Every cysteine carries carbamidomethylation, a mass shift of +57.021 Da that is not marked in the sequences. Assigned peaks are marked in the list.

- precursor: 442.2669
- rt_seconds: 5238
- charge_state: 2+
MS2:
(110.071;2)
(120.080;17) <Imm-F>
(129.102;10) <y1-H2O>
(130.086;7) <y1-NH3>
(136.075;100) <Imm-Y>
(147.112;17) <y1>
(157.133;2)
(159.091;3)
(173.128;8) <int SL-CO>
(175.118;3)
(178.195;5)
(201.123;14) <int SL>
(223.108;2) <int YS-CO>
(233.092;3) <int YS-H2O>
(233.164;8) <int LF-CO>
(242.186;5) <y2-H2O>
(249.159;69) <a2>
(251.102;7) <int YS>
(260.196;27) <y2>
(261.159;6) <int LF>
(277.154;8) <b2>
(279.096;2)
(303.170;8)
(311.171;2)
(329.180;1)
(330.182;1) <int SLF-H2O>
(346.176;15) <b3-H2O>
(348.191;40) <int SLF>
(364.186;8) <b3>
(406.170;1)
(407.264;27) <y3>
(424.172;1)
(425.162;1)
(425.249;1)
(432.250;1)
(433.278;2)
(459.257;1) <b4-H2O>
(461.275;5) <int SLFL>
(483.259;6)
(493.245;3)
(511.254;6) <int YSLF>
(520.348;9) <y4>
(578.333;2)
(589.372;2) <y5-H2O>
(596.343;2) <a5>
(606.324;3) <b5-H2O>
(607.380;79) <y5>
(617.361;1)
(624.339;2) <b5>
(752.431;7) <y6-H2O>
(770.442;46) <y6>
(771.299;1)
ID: LYSLFLK - 98%
Modified residues: none
Molecular formula: C45H70N8O10
Theoretical neutral mass: 882.5215 Da
Intensity explained: 92%
Observed mass: 882.519 Da
Residues the ladder does not order: none

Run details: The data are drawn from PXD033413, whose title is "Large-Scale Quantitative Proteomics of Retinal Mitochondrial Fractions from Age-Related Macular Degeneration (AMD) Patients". The sample derives from Homo sapiens. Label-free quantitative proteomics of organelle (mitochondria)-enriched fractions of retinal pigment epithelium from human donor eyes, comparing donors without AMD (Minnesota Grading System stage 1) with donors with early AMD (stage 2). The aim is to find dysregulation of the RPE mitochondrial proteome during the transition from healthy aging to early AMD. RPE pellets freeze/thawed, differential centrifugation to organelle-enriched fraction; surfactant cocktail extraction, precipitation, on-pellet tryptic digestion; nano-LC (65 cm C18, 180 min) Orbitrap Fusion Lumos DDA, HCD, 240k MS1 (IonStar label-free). Sample conditions: material: retinal pigment epithelium, organelle-enriched fraction; clinical group: no AMD (Minnesota Grading System stage 1). Proteolytic enzyme: trypsin. MS/MS acquired on Orbitrap Fusion Lumos.